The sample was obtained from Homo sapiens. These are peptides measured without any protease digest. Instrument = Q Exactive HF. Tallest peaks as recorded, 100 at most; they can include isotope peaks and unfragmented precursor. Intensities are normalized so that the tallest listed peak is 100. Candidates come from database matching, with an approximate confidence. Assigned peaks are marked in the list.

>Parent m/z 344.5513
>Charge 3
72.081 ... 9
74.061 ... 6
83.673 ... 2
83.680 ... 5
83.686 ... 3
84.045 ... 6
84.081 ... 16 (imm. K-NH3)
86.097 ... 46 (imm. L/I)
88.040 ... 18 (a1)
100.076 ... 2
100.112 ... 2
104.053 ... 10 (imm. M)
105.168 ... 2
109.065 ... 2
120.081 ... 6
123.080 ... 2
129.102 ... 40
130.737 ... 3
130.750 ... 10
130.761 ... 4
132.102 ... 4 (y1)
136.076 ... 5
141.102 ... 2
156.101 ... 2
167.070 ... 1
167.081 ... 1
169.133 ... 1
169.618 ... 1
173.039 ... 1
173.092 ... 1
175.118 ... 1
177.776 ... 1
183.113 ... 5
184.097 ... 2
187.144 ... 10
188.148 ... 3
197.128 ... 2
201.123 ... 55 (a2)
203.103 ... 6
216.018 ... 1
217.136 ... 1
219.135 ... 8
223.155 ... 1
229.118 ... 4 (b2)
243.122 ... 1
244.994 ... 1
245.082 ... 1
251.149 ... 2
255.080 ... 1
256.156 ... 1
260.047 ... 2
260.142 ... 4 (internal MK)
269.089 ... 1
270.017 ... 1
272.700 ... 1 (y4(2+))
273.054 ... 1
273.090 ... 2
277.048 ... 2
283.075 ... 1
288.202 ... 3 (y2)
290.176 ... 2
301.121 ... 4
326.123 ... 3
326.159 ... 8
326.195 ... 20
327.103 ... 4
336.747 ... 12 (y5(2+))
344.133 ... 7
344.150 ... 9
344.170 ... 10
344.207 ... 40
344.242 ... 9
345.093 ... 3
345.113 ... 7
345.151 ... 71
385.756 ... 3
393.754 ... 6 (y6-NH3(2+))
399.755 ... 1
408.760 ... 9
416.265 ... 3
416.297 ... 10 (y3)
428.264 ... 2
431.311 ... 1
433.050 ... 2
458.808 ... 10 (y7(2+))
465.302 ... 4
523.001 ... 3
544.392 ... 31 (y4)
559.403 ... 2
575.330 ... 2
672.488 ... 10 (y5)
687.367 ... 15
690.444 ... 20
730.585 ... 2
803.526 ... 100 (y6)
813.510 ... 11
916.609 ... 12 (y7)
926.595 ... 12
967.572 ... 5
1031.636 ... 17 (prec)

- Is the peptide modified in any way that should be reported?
  No, none.

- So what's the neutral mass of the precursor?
  1030.632 Da, the result of (m/z minus 1.00728) times 3.

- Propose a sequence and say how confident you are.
  DLMKKKRI (99%)

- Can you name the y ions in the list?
  y1, y2, y3, y4, y5, y6 and y7.